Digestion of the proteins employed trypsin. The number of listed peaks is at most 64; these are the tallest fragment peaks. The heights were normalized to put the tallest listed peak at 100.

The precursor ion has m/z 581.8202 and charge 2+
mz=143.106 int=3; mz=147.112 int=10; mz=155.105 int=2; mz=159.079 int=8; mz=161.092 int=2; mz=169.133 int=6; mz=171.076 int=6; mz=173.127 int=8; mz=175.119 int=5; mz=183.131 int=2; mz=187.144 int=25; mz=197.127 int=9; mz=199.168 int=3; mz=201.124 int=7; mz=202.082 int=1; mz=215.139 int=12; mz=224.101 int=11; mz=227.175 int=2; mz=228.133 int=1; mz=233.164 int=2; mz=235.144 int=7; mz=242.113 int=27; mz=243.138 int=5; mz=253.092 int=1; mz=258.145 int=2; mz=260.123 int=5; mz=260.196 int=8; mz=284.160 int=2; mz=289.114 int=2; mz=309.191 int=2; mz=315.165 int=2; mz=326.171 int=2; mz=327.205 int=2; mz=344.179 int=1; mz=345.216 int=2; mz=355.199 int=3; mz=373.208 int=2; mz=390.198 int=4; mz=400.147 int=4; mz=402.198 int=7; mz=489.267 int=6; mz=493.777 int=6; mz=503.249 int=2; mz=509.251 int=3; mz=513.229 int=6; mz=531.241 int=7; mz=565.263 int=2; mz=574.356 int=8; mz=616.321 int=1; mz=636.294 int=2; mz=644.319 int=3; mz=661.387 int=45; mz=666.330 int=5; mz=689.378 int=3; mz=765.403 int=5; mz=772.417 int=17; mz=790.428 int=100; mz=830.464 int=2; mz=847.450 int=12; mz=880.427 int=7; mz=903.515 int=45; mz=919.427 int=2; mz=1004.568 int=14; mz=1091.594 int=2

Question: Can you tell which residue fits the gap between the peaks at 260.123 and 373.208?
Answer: For a gap of 113.085, the match is leucine or isoleucine (L/I), with residue mass 113.084.

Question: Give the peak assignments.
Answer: y1 +K at 147.112, y2 +L at 260.196, y5 +SNL at 574.356, y6 +S at 661.387, y7 +E at 790.428, y8 +L at 903.515, y9 +T at 1004.568, y10 +S at 1091.594, b2 +AS at 159.079, b3 +T at 260.123, b4 +L at 373.208, y7-18 at 772.417, y9-18^2+ at 493.777, b3-18 at 242.113, b4-18 at 355.199, a4 at 345.216, TL-28 internal at 187.144, TL-18 internal at 197.127, SN internal at 202.082, TL internal at 215.139, LL internal at 227.175, NL internal at 228.133, SSN internal at 289.114, SNL internal at 315.165, TLE-18 internal at 326.171, TLE internal at 344.179, SSNL internal at 402.198

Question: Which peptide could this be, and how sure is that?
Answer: ASTLESSNLLK (99%)

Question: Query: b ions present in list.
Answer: b2, b3 and b4.

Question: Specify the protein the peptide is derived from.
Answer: Uncharacterized protein (At3g45630, A0A654FD35), residues 665 to 675 (shared; other genes: 1).

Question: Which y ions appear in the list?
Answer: y1, y2, y5, y6, y7, y8, y9 and y10.

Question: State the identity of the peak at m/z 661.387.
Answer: m/z: 661.387 | Ion: y6 | Description: the last 6 residues (SSNLLK), charge 1+